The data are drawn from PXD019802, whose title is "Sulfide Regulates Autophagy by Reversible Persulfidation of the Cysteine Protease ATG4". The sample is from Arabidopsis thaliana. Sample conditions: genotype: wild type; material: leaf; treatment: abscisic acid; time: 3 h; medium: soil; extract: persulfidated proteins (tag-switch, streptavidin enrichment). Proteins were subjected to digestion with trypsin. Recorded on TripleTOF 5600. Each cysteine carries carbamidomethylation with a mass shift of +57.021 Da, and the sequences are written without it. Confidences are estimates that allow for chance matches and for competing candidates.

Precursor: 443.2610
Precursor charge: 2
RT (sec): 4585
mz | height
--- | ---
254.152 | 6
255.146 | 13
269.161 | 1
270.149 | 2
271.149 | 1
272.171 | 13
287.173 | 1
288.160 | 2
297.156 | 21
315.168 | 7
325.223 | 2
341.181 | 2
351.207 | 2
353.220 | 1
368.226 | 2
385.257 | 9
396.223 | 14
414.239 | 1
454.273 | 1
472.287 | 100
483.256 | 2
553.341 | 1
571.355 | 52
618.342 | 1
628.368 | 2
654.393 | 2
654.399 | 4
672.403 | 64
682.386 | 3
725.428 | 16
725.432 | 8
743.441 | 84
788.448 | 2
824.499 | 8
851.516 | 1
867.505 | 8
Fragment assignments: y2 +PR 272.17, y3 +L 385.26, y4 +S 472.29, b5 414.24, y2-NH3 255.15, y3-NH3 368.23, y4-H2O 454.27, b3-H2O 254.15, b5-H2O 396.22, b6-H2O 483.26
Top candidate: TAVAASLPR
Confidence: 90%
Modifications: none | Monoisotopic mass: 884.5080 Da | Error: -0.6 ppm | Bond coverage: 3 of 8 | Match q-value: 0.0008 | Order not shown by the fragments: T1-A5, P8-R9